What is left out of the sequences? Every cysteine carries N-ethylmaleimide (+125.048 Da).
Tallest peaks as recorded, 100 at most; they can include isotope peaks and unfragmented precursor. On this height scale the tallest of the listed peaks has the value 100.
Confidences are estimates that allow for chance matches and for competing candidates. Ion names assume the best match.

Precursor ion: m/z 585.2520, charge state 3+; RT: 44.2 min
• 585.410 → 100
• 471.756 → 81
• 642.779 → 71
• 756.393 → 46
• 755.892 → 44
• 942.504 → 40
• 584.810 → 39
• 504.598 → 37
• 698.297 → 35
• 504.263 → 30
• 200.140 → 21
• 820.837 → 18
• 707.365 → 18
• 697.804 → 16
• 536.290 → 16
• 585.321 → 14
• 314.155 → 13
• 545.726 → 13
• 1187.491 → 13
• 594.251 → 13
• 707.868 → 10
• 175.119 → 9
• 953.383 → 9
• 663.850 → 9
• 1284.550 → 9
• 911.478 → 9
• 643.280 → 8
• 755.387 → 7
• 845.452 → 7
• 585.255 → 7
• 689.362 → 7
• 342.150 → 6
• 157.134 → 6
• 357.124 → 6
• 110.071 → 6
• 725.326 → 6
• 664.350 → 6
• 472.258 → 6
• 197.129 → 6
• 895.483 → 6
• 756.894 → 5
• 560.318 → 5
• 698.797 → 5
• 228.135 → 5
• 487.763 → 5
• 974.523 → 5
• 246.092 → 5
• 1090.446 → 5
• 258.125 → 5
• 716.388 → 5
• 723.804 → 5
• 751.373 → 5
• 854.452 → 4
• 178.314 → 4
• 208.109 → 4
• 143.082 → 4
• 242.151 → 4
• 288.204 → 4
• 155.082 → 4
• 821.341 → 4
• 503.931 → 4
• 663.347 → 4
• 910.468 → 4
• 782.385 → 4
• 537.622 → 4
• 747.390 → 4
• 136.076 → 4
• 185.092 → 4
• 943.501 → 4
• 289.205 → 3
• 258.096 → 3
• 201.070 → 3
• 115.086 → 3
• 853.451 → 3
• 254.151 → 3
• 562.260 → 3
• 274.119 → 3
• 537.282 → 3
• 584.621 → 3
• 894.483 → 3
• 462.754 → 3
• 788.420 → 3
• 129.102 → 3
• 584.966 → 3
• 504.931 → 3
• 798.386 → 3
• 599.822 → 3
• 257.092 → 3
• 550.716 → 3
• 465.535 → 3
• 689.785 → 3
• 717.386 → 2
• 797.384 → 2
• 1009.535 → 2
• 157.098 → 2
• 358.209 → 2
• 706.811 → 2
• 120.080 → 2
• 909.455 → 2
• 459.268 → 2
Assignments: 642.779 y_10++, 698.297 y_11-NH3++, 820.837 y_12++, 697.804 y_11-H2O++, 314.155 a_2, 545.726 y_8++, 1187.491 y_9, 594.251 y_9++, 175.119 y_1, 953.383 y_7, 1284.550 y_10, 643.280 y_10++ 13C, 585.255 parent+++, 342.150 b_2, 110.071 immonium H, 725.326 y_6, 698.797 y_11-NH3++ 13C, 1090.446 y_8, 723.804 b_11-H2O++, 821.341 y_12++ 13C, 136.076 immonium Y, 562.260 y_5, 706.811 y_11++
Likeliest peptide: LCQPPHCYANSDR
P(correct): 99%
Other contenders: n/a
Chemical formula: C74H108N22O24S2 | Calculated monoisotopic mass: 1752.7348 Da | Precursor mass error: -0.4 ppm | Cleavages seen: 9 of 12 | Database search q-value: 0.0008 | Order not fixed by the main ion series: A9-D12

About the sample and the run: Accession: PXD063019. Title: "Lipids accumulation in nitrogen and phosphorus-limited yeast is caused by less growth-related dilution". Organisms in this study: Yarrowia lipolytica and Rhodotorula toruloides. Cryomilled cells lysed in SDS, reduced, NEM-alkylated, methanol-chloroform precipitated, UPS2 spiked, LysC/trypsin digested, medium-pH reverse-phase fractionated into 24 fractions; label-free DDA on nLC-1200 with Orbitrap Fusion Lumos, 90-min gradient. Sample conditions: strain: IFO0880; material: cells; method: label-free data-dependent acquisition, Orbitrap Fusion Lumos. Enzyme: trypsin. Fragmentation | HCD.